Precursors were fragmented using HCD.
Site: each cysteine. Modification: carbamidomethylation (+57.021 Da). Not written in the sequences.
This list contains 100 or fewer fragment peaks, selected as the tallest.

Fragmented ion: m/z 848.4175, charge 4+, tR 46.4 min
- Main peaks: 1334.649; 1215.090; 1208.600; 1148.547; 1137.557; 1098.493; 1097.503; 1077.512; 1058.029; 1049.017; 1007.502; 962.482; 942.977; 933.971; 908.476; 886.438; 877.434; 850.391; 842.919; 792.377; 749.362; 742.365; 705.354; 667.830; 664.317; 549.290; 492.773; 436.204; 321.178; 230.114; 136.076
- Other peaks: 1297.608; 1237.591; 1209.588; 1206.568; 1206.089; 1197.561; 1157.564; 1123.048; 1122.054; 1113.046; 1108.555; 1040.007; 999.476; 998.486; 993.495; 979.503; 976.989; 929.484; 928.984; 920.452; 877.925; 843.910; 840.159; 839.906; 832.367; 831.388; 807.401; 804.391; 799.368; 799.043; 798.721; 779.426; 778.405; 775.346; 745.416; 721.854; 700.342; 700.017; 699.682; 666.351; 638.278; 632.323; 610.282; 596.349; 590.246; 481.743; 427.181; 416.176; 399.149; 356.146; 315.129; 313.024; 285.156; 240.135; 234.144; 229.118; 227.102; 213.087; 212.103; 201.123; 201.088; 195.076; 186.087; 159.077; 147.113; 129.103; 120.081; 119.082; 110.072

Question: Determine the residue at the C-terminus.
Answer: K (lysine).

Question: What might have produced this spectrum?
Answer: GTVSALHLENDAPHLESLETQADLGQDLDSSK - almost certain

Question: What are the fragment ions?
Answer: y1 at 147.113 | y2 at 234.144 | y3 at 321.178 | y4 at 436.204 | y5 at 549.290 | y6 at 664.317 | y7 at 792.377 | y9 at 962.482 | y9(2+) at 481.743 | y10 at 1077.512 | y11 at 1148.547 | b2 at 159.077 | b7 at 666.351 | b9 at 908.476 | b11 at 1137.557 | b12 at 1208.600 | b14(2+) at 721.854 | b15(2+) at 778.405 | b16(2+) at 842.919 | b17(2+) at 886.438 | b18(2+) at 942.977 | b19(2+) at 1007.502 | b20(2+) at 1058.029 | b21(2+) at 1122.054 | b22(2+) at 1157.564 | b23(2+) at 1215.090 | y1-18 at 129.103 | y7-17 at 775.346 | y8-18 at 831.388 | y8-17 at 832.367 | y24-18(2+) at 1297.608 | b3-18 at 240.135 | b17-18(2+) at 877.434 | b17-17(2+) at 877.925 | b18-18(2+) at 933.971 | b19-18(2+) at 998.486 | b20-18(2+) at 1049.017 | b21-18(2+) at 1113.046 | b23-18(2+) at 1206.089 | b23-17(2+) at 1206.568 | precursor-18(4+) at 843.910 | internal GQ at 186.087 | internal TV at 201.123 | internal TQ-18 at 212.103 | internal DL at 229.118 | internal TQ at 230.114 | internal QAD at 315.129 | internal TQAD at 416.176 | Imm-H at 110.072

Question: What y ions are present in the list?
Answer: y1, y2, y3, y4, y5, y6, y7, y9, y10 and y11.